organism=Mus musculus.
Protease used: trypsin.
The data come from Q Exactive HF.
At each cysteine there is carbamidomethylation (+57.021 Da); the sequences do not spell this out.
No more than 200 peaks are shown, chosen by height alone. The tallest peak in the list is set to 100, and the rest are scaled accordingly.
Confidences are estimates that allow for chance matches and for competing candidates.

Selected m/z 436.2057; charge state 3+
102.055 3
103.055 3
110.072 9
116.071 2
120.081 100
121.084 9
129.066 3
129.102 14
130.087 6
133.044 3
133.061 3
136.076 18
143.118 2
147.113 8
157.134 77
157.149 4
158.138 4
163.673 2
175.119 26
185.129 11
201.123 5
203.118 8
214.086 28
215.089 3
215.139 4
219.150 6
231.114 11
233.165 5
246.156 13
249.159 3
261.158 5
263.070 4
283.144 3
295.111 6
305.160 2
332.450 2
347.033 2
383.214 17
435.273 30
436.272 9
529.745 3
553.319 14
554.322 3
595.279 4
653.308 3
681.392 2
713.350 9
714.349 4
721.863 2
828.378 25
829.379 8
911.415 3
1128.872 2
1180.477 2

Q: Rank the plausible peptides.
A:
- AIFM(ox)DCGIHAR	confident, 99%

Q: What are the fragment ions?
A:
110.072: immonium H
120.081: immonium F
121.084: immonium F 13C
133.044: immonium C(cam)
157.134: a2
158.138: a2 13C
175.119: y1
185.129: b2
233.165: int. IF-CO
246.156: y2
261.158: int. IF
263.070: int. M(ox)D
295.111: int. FM(ox)
383.214: y3
553.319: y5
554.322: y5 13C
713.350: y6
714.349: y6 13C
828.378: y7
829.379: y7 13C
911.415: y8-CH4SO